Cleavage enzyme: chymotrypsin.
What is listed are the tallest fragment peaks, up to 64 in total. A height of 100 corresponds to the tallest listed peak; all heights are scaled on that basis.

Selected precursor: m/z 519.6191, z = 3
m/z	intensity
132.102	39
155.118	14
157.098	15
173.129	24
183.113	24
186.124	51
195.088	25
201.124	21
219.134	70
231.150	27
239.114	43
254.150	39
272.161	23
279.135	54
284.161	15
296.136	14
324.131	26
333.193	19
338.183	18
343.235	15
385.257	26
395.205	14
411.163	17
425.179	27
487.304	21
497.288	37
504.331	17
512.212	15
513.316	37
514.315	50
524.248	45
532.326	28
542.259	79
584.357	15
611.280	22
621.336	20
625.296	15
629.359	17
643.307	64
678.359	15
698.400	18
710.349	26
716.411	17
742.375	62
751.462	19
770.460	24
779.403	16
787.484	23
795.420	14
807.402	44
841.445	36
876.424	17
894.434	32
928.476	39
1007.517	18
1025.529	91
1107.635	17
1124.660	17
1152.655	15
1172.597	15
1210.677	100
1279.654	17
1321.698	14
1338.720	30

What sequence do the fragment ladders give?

Precursor record: m/z 519.6191 | charge 3+ | neutral mass 1555.835 Da.

y series (read from the C-terminus; start 19.018, water plus a proton):
y1 132.102: +113.084 = L/I
y2 219.134: +87.032 = S
y? 542.259: +323.125 = a gap that fits H + W (order open)
y? 643.307: +101.048 = T
y? 742.375: +99.068 = V
y? 841.445: +99.070 = V
y? 928.476: +87.031 = S
y? 1025.529: +97.053 = P
y? 1172.597: +147.068 = F
Last y ion to MH+: 384.25 = an open gap

For the b series, read from the N-terminus and start from a proton (1.007):
b? 385.257: +384.250 = an open gap
b? 532.326: +147.069 = F
b? 716.411: +184.085 = a gap that fits P + S (order open)
b? 1152.655: +436.244 = an open gap
b? 1338.720: +186.065 = a gap that fits W, or A + D, or E + G (order open)
End of the b ladder to MH+ - H2O: 200.11 = a gap that fits L/I + S, or T + V (order open)

Between the cleavages of b 1152.655 and y 542.259, by the precursor mass: 137.06 = H

So far the sequence reads <gap 384.250>FPSVVTH<gap 186.065>SL, with masses in place of the unread parts. L = Leu or Ile.

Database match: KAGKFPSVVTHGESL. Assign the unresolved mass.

384.250 = KAGK (calculated 384.249)
186.065 = GE (calculated 186.064)
The whole peptide comes to 1555.836 Da, against 1555.835 measured.

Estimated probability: 99%
Marked peaks: 132.102 -> y1, 183.113 -> b2-NH3, 186.124 -> internal GK, 195.088 -> internal HG, 201.124 -> y2-H2O, 219.134 -> y2, 239.114 -> internal TH, 284.161 -> internal PSV, 296.136 -> internal THG, 324.131 -> internal HGE, 333.193 -> internal GKF, 338.183 -> internal VTH, 385.257 -> b4, 395.205 -> internal VTHG, 411.163 -> internal HGES, 425.179 -> internal THGE, 504.331 -> a5, 514.315 -> b5-H2O, 524.248 -> y5-H2O, 532.326 -> b5, 542.259 -> y5, 621.336 -> internal PSVVTH, 625.296 -> y6-H2O, 643.307 -> y6, 698.400 -> b7-H2O, 716.411 -> b7, 742.375 -> y7, 841.445 -> y8, 928.476 -> y9, 1007.517 -> y10-H2O, 1025.529 -> y10, 1124.660 -> a11, 1152.655 -> b11, 1172.597 -> y11, 1321.698 -> b13-NH3, 1338.720 -> b13